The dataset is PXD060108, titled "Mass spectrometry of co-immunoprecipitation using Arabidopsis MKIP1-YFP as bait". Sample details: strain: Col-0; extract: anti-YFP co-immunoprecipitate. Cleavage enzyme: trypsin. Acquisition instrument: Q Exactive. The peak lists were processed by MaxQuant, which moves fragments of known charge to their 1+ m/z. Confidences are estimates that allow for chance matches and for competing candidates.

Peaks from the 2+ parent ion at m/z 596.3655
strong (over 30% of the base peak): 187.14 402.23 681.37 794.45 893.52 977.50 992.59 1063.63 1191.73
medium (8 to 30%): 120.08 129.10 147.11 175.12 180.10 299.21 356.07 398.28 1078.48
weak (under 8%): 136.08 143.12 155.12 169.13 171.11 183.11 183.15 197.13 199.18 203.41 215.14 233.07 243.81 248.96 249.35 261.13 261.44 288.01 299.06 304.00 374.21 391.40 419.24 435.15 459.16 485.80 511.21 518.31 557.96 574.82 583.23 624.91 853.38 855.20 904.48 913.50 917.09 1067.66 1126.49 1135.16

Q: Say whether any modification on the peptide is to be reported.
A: None to report.

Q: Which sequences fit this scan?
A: KAVVIYVPFR (very strong, 99%)

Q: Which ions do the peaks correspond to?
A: 175.12: y1 | 419.24: y3 | 518.31: y4 | 681.37: y5 | 794.45: y6 | 893.52: y7 | 992.59: y8 | 1063.63: y9 | 299.21: b3 | 398.28: b4 | 183.11: b2-NH3 | 1191.73: precursor | 143.12: internal AV-CO | 169.13: internal VP-CO | 171.11: internal AV | 197.13: internal VP | 120.08: imm F | 136.08: imm Y

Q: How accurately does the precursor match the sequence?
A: Against the calculated m/z of 596.3661, the error is -0.9 ppm.

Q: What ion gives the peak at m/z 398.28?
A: That's b4 at m/z 398.28, in other words the first 4 residues (KAVV), charge 1+.